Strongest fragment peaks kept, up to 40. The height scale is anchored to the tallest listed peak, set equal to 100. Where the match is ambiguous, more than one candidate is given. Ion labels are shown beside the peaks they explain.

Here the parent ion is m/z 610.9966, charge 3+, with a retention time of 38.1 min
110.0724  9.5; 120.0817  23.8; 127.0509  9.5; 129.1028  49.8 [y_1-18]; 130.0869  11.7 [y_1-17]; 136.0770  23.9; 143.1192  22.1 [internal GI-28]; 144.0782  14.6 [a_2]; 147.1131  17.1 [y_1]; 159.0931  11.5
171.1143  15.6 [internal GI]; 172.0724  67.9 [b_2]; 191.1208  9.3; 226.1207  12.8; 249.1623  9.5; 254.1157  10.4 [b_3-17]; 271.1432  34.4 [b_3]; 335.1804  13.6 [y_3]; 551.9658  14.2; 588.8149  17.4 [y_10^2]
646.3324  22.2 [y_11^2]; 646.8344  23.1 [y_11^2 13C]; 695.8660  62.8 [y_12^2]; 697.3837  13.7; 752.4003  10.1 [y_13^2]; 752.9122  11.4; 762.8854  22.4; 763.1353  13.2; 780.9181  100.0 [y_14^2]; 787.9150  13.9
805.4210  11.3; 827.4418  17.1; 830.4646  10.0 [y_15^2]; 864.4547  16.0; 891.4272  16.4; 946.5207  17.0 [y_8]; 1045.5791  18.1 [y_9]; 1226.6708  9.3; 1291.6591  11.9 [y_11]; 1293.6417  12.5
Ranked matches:
1) NGVGIVDMVENRLVGMK | confident
Theoretical neutral mass: 1829.9492 Da | Mass error: +10.3 ppm | Share of listed intensity explained: 66% | Bond coverage: 10 of 16 | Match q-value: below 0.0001 | Measured neutral mass: 1829.968 Da | Order taken from the database: N1-G2, E10-V14, G15-M16

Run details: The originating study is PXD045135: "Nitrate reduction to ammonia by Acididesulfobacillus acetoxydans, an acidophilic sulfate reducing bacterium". Biological source: Acididesulfobacillus acetoxydans. Sample details: strain: DSM 29876; material: cells; medium: anoxic basal medium with glycerol and yeast extract; time: mid-exponential phase; treatment: nitrate as electron acceptor (20 mM nitrate). Enzymatic digestion was performed using trypsin. Tandem mass spectra were obtained on Orbitrap Exploris 480 by means of HCD fragmentation.